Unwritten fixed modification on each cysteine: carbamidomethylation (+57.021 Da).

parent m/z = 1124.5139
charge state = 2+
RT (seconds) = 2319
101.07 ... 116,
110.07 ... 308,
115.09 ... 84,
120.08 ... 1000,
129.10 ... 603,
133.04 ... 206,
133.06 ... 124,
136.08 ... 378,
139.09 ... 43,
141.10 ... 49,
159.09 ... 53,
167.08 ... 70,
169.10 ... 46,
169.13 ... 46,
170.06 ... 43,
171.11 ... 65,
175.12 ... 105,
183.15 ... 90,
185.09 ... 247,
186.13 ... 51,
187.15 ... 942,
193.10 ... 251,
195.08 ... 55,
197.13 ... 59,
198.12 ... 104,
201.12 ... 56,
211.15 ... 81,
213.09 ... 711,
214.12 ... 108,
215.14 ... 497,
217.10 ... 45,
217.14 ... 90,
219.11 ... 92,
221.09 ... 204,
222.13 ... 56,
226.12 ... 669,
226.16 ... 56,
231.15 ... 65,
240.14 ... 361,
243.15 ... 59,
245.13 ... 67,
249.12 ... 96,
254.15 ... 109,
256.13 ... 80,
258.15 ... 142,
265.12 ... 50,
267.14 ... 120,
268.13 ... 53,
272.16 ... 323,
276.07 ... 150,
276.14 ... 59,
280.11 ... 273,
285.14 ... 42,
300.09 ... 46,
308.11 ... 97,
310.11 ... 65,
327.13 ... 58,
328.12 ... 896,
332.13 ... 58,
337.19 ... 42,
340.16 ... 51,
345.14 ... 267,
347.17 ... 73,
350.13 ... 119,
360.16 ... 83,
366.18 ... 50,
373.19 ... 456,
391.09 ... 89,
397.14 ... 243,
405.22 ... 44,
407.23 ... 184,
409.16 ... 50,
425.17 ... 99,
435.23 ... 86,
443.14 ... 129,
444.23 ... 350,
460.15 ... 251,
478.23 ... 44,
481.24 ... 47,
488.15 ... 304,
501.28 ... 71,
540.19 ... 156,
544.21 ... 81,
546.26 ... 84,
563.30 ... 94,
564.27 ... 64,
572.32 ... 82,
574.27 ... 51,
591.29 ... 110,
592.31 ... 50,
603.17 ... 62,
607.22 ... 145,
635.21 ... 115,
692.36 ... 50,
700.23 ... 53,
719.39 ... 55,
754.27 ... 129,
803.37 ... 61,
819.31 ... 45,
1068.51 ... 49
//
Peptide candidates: {"TLGYEKPQFAFPDPDDCFT": "70%"}
Explained peaks: 101.07 immonium Q, 120.08 immonium F, 133.04 immonium C(cam), 136.08 immonium Y, 187.15 a2, 197.13 b2-18, 215.14 b2, 249.12 y2-18, 254.15 b3-18, 267.14 y2, 272.16 b3, 328.12 DPD internal, 332.13 GYE-18 internal, 347.17 QFA internal, 350.13 GYE internal, 360.16 FPD internal, 373.19 PQF internal, 391.09 DDC internal, 407.23 a4, 409.16 y3-18, 425.17 PDPD internal, 435.23 b4, 443.14 DPDD internal, 444.23 PQFA internal, 478.23 GYEK internal, 488.15 PDDC internal, 501.28 KPQF internal, 540.19 PDPDD internal, 546.26 b5-18, 564.27 b5, 692.36 b6, 700.23 PDPDDC internal, 754.27 y6

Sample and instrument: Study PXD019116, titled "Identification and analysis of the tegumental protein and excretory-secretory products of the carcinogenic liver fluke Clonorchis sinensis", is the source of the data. The study covers Rattus norvegicus and Clonorchis sinensis. Proteome characterisation of adult Clonorchis sinensis liver flukes, a carcinogenic parasite, to find excretory-secretory products, tegument proteins and outer surface proteins. Three fractions were each analysed once: 6-h culture supernatant, sequentially extracted tegument, and surface-biotinylated proteins purified by streptavidin. Experimental condition: time: adult stage. Proteolytic enzyme: trypsin. Spectra from LTQ Orbitrap Elite.